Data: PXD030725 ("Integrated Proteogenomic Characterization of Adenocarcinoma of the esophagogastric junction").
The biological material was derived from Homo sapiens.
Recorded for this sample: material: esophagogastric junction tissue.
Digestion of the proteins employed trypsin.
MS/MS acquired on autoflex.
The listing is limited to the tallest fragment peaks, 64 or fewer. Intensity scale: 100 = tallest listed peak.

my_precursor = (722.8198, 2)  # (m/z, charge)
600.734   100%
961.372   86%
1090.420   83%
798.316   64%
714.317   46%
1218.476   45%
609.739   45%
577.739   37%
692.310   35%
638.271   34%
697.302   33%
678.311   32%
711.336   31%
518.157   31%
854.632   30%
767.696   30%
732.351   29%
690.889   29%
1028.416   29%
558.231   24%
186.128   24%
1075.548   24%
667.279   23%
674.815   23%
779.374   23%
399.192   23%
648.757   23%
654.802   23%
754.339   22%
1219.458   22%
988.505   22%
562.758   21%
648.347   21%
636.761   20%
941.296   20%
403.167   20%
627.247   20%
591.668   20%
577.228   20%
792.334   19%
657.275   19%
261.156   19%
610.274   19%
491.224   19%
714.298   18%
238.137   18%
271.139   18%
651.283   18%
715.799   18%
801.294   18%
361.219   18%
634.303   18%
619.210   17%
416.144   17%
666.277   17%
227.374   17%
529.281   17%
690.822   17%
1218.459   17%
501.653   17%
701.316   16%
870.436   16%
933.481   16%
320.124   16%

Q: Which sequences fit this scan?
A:
* LLQEYC[Carbamidomethyl]M[Oxidation]ETGGK 99%

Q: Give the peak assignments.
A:
y3: 261.16
y6: 638.27
y7: 798.32
y8: 961.37
y9: 1090.42
y10: 1218.48
y10^2+: 609.74
y11^2+: 666.28
y10-CH4SO^2+: 577.74
y10-H2O^2+: 600.73
y11-H2O^2+: 657.28
p-CH4SO^2+: 690.82
p-NH3^2+: 714.32

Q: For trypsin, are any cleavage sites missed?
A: No missed cleavages.

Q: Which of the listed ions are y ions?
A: y3, y6, y7, y8, y9, y10 and y11.

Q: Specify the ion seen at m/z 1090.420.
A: The ion y9 gives the peak at m/z 1090.420; it corresponds to the last 9 residues (EYCMETGGK), charge 1+.

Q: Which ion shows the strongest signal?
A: The peak at m/z 600.734 comes from y10-H2O^2+, that is, the last 10 residues (QEYCMETGGK), charge 2+ after loss of water.